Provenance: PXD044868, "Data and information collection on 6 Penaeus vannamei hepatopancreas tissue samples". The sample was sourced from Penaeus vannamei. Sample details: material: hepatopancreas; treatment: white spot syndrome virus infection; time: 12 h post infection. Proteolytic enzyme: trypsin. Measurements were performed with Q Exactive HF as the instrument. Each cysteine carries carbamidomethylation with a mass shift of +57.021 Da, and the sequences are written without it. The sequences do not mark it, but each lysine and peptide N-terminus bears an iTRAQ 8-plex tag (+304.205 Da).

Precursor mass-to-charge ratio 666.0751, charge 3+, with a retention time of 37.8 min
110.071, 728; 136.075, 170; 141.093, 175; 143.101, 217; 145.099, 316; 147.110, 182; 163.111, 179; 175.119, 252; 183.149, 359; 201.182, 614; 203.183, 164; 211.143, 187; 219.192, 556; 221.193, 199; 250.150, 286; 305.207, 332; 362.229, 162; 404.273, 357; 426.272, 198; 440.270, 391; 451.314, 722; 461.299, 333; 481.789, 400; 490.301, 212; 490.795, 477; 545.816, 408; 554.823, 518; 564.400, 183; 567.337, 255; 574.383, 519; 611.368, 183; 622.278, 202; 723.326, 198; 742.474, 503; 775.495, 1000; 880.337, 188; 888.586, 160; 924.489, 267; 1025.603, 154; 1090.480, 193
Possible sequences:
1. GVLPAHTQLPNLK: 0.99
Modified residues: only the fixed ones | Monoisotopic mass: 1995.2091 Da | Share of listed intensity explained: 55% | Bond coverage: 10 of 12 | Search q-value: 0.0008 | Order taken from the database: P4-A5, P10-N11
Assigned peaks: 775.495 (y_4), 110.071 (immonium H), 451.314 (y_1), 574.383 (b_3), 554.823 (b_8 2+), 742.474 (b_5), 490.795 (b_7 2+), 545.816 (b_8-H2O 2+), 481.789 (b_7-H2O 2+), 440.270 (b_6 2+), 183.149 (internal-LP-CO), 461.299 (b_2), 211.143 (internal-LP), 611.368 (b_9 2+), 564.400 (y_2), 362.229 (b_1), 888.586 (y_5)